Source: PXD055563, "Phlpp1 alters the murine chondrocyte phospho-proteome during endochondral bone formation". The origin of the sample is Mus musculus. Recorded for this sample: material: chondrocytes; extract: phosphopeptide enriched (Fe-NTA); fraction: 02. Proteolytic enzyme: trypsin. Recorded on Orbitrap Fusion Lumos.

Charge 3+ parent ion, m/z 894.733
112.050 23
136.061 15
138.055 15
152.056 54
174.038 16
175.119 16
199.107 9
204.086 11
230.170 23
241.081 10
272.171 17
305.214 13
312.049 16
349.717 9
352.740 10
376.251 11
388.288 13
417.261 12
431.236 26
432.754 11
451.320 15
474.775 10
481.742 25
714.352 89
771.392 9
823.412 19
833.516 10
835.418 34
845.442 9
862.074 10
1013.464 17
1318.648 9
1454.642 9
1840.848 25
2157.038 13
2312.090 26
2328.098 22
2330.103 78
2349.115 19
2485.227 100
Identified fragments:
175.119,y1
431.236,y4
714.352,y7
1013.464,y10
376.251,b1
1454.642,b10
349.717,b4-H3PO4²⁺
481.742,b6-H3PO4²⁺
862.074,p-H3PO4³⁺
305.214,cleaved tag
Plausible peptides: {"[+304.2071]-APRS[+79.9663]PS[+79.9663]PAPENTPSDPADQGAR": 0.90}
Elemental formula: C99[13C]7H171N31[15N]2O44P2
Theoretical neutral mass: 2681.1808 Da
Backbone bonds with an ion: 6 of 21
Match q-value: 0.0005
Protein match: Zinc finger protein ZFPM1 (Zfpm1, O35615)
Protein positions: 922-943
Taxon: Mus musculus
Order not fixed by the main ion series: P2-E10, N11-T12, P13-D15, P16-D18, Q19-A21